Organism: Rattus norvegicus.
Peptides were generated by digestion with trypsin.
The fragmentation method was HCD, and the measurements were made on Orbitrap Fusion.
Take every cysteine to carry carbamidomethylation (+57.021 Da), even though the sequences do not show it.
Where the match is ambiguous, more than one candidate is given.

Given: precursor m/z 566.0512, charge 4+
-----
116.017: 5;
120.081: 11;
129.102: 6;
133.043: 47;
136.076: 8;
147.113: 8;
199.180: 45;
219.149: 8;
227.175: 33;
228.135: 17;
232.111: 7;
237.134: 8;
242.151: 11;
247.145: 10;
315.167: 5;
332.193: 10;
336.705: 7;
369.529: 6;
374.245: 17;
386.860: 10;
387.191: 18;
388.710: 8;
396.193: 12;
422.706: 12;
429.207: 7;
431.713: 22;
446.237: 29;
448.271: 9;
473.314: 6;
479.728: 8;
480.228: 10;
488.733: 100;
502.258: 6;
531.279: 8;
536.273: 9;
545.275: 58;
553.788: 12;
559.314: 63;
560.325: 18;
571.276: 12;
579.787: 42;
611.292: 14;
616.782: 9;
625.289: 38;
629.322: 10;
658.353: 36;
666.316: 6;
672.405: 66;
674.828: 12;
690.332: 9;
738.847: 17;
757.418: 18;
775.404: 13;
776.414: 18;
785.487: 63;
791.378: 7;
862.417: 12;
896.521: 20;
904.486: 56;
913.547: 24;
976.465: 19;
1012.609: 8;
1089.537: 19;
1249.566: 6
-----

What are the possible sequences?
#1 VHHTSQTANLCVQLLLNNAK, secure, 99%

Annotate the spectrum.
488.73 is b9 2+; 672.41 is y6; 559.31 is y5; 785.49 is y7; 545.28 is b10 2+; 133.04 is immonium C(cam); 199.18 is internal LL-CO; 625.29 is b11 2+; 227.18 is internal LL; 446.24 is y4; 913.55 is y8; 431.71 is b8 2+; 896.52 is y8-NH3; 1089.54 is b10; 976.47 is b9; 387.19 is b7-H2O 2+; 228.14 is internal NL; 738.85 is b13 2+; 396.19 is b7 2+; 422.71 is b8-H2O 2+; 674.83 is b12 2+; 862.42 is b8; 242.15 is internal QL; 332.19 is y3; 480.23 is b9-H2O 2+ M+1; 616.78 is b11-NH3 2+; 536.27 is b10-H2O 2+; 690.33 is b6; 237.13 is b2; 147.11 is y1; 479.73 is b9-H2O 2+; 1012.61 is y9; 429.21 is y4-NH3; 791.38 is b7; 336.71 is y6 2+; 129.10 is y1-H2O; 1249.57 is b11; 666.32 is b12-NH3 2+; 315.17 is y3-NH3

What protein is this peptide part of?
Complement C1q subcomponent subunit C (C1qc, P31722), residues 169 to 188.